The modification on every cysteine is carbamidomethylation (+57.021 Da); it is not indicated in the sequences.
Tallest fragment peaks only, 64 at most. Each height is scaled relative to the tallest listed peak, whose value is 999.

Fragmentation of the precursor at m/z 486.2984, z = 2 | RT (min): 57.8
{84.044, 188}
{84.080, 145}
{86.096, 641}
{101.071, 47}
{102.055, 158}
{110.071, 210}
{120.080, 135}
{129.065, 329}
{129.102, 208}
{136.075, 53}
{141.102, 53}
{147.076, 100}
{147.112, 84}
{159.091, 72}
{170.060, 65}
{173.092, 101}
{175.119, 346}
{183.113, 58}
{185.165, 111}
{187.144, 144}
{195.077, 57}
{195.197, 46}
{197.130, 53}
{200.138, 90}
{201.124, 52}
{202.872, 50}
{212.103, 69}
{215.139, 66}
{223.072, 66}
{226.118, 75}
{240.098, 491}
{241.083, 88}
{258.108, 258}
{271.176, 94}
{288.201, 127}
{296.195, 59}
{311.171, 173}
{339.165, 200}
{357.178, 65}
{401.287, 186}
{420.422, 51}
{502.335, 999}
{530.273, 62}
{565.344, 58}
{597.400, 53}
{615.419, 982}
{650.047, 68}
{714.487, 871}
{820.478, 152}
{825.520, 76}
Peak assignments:
  175.119 y1
  288.201 y2
  401.287 y3
  502.335 y4
  615.419 y5
  714.487 y6
  258.108 b2
  357.178 b3
  271.176 y2-NH3
  825.520 y7-NH3
  240.098 b2-H2O
  241.083 b2-NH3
  339.165 b3-H2O
  102.055 a1
  187.144 int(IT-CO)
  197.130 int(IT-H2O)
  215.139 int(IT)
  84.044 Imm-E-H2O
  86.096 Imm-L/I
  101.071 Imm-Q
Match: EQVITILR
How sure: firm, 99%
Calculated mass: 970.5811 Da
Mass error: +1.1 ppm
Explained intensity: 68%
Bonds covered: 6 of 7
Source protein: Uncharacterized protein (TGME49_215430, A0A125YME7)
Neutral mass: 970.582 Da

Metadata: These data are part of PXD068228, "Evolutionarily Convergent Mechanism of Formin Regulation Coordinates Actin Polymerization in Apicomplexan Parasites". The material is from Toxoplasma gondii ME49. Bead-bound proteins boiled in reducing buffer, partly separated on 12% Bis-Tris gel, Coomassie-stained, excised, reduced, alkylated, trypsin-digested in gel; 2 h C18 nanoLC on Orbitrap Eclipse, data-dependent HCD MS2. The sample: strain: ME49; extract: in-gel tryptic digest. For digestion, trypsin was used. The data come from Orbitrap Eclipse.